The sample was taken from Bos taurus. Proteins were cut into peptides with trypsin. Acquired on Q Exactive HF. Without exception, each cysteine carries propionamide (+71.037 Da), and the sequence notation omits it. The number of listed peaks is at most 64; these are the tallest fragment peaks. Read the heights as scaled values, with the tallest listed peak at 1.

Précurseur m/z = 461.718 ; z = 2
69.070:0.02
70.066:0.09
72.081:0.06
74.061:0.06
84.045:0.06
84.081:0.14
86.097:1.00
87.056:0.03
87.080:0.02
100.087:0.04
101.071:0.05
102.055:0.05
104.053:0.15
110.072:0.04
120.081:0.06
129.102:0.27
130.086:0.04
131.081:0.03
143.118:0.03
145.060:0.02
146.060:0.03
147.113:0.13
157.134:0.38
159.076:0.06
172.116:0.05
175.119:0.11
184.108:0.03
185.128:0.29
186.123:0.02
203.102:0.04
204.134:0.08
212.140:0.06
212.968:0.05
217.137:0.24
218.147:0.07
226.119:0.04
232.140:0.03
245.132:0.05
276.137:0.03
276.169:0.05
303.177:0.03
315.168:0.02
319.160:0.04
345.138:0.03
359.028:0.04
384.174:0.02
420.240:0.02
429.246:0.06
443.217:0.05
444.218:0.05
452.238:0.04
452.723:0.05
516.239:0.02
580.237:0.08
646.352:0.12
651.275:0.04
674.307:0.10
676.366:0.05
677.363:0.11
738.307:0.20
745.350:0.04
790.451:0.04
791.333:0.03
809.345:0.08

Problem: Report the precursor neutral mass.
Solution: By the relation M = (m/z − 1.00728) × 2, M is 921.421 Da.

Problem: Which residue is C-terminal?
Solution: It is lysine (K).

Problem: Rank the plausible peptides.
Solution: IASANM[Oxidation]DGK - 99%

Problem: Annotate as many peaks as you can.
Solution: 147.11 y1; 204.13 y2; 319.16 y3; 580.24 y5; 651.28 y6; 738.31 y7; 809.35 y8; 185.13 b2; 129.10 y1-H2O; 130.09 y1-NH3; 186.12 y2-H2O; 516.24 y5-CH4SO; 674.31 y7-CH4SO; 745.35 y8-CH4SO; 791.33 y8-H2O; 157.13 a2; 131.08 internal AS-CO; 159.08 internal AS; 84.08 immonium K-NH3; 86.10 immonium L/I; 87.06 immonium N; 104.05 immonium M

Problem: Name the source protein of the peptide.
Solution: Low-density lipoprotein receptor-related protein 2 (LRP2, F1N6H1), residues 1897 to 1905.

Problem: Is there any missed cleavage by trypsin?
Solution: None.

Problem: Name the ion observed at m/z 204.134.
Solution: That peak, m/z 204.134, is y2: the last 2 residues (GK), charge 1+.